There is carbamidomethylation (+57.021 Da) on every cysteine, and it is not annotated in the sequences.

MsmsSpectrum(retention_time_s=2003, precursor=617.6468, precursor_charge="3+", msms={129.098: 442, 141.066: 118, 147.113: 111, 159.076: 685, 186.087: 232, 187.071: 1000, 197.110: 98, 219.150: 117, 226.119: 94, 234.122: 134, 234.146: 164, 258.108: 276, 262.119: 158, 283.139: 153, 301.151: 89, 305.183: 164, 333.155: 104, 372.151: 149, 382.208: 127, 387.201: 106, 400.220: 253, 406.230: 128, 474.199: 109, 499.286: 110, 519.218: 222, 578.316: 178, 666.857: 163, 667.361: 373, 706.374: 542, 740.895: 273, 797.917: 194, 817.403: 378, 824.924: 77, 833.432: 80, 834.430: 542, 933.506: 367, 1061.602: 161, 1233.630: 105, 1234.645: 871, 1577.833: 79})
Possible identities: {"NAAN[Deamidated]FVGDKVQGATATASK": "tentative", "N[Deamidated]AANFVGDKVQGATATASK": "tentative"}
Taxon: Sordaria macrospora
Labelled peaks for the first candidate: internal-AS-H2O at 141.07 | y1+ at 147.11 | internal-AS at 159.08 | b2+ at 186.09 | internal-AN[Deamidated] at 187.07 | y2+ at 234.15 | internal-AAN[Deamidated] at 258.11 | internal-GDK at 301.15 | y3+ at 305.18 | b4+ at 372.15 | internal-VGDK at 400.22 | y4+ at 406.23 | b5+ at 519.22 | y6+ at 578.32 | y14++ at 666.86 | y8+ at 706.37 | y16++ at 797.92 | y9-NH3+ at 817.40 | y17-NH3++ at 824.92 | y17++ at 833.43 | y9+ at 834.43 | y10+ at 933.51 | y11+ at 1061.60 | y13+ at 1233.63

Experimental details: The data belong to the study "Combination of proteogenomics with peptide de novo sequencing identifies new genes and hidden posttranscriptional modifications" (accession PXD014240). Organism of origin: Sordaria macrospora. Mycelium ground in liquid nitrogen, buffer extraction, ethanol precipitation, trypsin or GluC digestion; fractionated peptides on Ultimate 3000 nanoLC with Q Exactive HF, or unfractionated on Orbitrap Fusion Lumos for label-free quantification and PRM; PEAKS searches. Sample details: strain: R19027 (wild type); genotype: wild type; genome: PRJNA391581; material: mycelium; time: 7 days; medium: BMM liquid medium; method: trypsin digestion, pH 8. Digest: trypsin.